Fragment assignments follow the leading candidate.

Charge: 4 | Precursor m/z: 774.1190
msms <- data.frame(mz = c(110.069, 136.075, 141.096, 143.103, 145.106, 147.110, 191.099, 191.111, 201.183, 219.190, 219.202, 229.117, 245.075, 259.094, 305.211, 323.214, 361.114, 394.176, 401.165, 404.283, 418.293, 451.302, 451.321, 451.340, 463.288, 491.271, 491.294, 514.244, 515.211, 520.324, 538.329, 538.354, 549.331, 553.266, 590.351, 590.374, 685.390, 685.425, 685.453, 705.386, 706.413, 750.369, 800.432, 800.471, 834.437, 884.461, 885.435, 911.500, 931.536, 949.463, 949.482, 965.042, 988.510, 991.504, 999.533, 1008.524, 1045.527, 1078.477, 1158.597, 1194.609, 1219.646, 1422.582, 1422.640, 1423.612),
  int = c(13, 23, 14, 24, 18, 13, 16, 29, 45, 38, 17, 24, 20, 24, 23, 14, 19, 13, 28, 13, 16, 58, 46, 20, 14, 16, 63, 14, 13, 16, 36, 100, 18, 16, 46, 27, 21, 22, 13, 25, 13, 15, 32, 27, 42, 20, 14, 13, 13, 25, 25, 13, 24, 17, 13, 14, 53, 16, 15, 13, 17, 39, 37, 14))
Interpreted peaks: y1 +K(itraq8) = 451.321, y2 +S = 538.354, y3 +F = 685.425, y4 +D = 800.432, y6 +GM = 988.510, y7 +G = 1045.527, y8 +L = 1158.597, b1 +(itraq8)-W = 491.294, b2 +V = 590.351, b3 +D = 705.386, b4 +E = 834.437, b5 +D = 949.463, b10 = 1422.582, y15-H2O²⁺ = 884.461, int. GDLD = 401.165, whole tag = 305.211
Match: (itraq8)-WVDEDEDDGGLGDLDLGGMDFSK(itraq8) [0.99]
PTMs: an iTRAQ 8-plex tag on the N-terminus and an iTRAQ 8-plex tag on K23; Theoretical neutral mass: 3092.4382 Da; Mass error: +2.8 ppm; Explained intensity: 39%; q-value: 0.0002

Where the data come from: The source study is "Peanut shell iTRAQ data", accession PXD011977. The sample analysed here came from Arachis hypogaea. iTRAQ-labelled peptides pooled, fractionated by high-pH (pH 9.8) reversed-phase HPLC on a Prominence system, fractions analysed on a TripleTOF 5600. The sample: run type: fraction series; material: shell; extract: high-pH reversed-phase peptide fraction; itraq channels: mixed treatment conditions. Digested with trypsin. The mass spectrometer used for acquisition was TripleTOF 5600.